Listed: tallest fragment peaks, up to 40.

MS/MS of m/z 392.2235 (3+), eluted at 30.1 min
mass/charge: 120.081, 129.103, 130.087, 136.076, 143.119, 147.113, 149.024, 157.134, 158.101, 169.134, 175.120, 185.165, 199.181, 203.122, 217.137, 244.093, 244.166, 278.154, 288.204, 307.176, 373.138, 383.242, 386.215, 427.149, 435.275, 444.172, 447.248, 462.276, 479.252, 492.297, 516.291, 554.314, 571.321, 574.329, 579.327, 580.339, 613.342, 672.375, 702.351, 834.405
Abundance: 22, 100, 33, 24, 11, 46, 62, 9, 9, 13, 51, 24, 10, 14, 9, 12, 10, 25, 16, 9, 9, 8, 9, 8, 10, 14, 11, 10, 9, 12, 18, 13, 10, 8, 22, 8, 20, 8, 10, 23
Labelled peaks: y1 +K at 147.113, y2 +M at 278.154, y4 +AL at 462.276, y7 +DQE at 834.405, y1-H2O at 129.103, y1-NH3 at 130.087, y6-NH3 at 702.351, a2 at 185.165, parent-H2O^3+ at 386.215, int(DQE) at 373.138, int(DQEA) at 444.172
Matches:
* LVKDQEALMK (prob. 90%)
PTMs: none
Elemental formula: C51H91N13O16S
Theoretical neutral mass: 1173.6427 Da
Mass error: +5.0 ppm
Bond coverage: 4 of 9
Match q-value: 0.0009
Protein: Myb-binding protein 1A (MYBBP1A, Q9BQG0)
Position in protein: 149-158
Taxon: Homo sapiens

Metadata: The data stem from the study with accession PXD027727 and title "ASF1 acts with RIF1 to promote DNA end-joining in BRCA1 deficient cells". Species: Homo sapiens. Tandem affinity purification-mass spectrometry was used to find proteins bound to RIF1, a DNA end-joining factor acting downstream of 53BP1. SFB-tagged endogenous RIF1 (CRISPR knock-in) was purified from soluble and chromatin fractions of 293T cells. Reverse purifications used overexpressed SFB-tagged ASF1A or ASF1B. Digestion protease: trypsin. Measured on Q Exactive HF (HCD).